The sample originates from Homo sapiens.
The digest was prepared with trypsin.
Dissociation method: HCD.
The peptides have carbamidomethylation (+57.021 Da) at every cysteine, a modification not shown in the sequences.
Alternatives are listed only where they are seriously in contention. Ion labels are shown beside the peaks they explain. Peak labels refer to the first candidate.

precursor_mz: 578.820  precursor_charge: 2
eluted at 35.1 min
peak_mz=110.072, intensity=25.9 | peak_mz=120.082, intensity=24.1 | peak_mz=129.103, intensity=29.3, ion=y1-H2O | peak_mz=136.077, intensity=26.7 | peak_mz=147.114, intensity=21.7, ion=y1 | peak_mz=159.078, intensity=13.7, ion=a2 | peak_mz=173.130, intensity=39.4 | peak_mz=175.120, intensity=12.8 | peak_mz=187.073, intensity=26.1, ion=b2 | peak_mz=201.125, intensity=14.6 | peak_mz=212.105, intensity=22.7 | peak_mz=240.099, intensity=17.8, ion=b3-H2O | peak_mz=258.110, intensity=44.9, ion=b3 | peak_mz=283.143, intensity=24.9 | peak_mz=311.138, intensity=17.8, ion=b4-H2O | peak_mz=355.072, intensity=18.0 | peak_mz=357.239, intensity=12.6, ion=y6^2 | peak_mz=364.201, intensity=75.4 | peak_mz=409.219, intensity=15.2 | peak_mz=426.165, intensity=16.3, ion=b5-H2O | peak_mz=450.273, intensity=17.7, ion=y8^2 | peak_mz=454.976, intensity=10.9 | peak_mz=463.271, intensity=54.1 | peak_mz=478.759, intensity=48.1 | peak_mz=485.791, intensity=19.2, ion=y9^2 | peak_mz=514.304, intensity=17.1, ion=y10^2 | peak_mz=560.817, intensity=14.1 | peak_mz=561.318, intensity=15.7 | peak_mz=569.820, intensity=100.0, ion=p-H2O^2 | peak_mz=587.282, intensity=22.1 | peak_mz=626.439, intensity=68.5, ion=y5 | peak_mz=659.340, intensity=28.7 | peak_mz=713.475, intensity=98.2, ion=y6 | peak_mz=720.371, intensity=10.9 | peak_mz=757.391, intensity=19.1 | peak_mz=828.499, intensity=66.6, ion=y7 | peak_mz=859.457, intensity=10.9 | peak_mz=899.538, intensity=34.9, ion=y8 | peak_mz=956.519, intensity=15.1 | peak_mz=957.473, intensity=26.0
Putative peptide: EGAADSPLRLK
Est. probability: 99%
Modified residues: none | Formula: C49H85N15O17 | Calculated monoisotopic mass: 1155.6248 Da | Cleavages seen: 7 of 10 | Source protein: Leukocyte immunoglobulin-like receptor subfamily A member 3 (LILRA3, Q8N6C8) | Location: 360-370 | Measured neutral mass: 1155.625 Da